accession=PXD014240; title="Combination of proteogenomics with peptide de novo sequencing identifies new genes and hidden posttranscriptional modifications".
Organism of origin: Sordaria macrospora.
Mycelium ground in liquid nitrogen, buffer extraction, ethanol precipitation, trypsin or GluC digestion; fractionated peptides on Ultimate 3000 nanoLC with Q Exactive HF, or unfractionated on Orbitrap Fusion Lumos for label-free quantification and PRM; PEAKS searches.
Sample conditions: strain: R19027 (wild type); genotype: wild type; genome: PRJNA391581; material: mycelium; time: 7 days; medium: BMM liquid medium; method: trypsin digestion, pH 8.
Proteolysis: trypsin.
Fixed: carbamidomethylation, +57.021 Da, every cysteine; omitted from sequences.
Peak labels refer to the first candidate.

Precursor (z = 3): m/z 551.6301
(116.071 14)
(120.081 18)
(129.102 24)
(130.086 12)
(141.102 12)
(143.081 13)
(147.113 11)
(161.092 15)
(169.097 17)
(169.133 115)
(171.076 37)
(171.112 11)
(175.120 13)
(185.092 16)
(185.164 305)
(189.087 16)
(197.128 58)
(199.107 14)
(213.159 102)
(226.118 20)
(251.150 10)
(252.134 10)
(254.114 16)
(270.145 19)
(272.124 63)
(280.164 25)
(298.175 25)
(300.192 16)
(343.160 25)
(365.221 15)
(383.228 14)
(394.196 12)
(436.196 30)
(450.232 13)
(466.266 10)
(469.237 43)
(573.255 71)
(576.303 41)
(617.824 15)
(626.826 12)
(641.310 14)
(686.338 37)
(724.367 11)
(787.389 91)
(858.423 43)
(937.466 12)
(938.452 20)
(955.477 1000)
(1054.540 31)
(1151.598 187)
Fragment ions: 141.102 = int(PA-28), 161.092 = int(ST-28), 169.097 = int(PA), 169.133 = int(PV-28), 171.076 = int(ST-18), 171.112 = int(TP-28), 175.120 = y1, 185.164 = a2, 189.087 = int(ST), 197.128 = int(PV), 199.107 = int(TP), 213.159 = b2, 251.150 = int(LH), 252.134 = int(PAT-18), 270.145 = int(PAT), 280.164 = int(TPV-18), 298.175 = int(TPV), 300.192 = b3, 365.221 = int(PVPA), 383.228 = b4-18, 394.196 = y6^2, 436.196 = y3, 466.266 = int(PVPAT), 469.237 = y8-18^2, 573.255 = y4, 576.303 = y10^2, 617.824 = y11-18^2, 626.826 = y11^2, 686.338 = y5, 787.389 = y6, 858.423 = y7, 937.466 = y8-18, 938.452 = y8-17, 955.477 = y8, 1054.540 = y9, 1151.598 = y10
ID: LVSTTPVPATLHTCR
Reliability: secure
Mods: only the fixed ones
Formula: C71H121N21O22S
Matched intensity: 90%
Cleavages seen: 12 of 14
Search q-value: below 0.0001
Taxon: Sordaria macrospora
Neutral mass: 1651.868 Da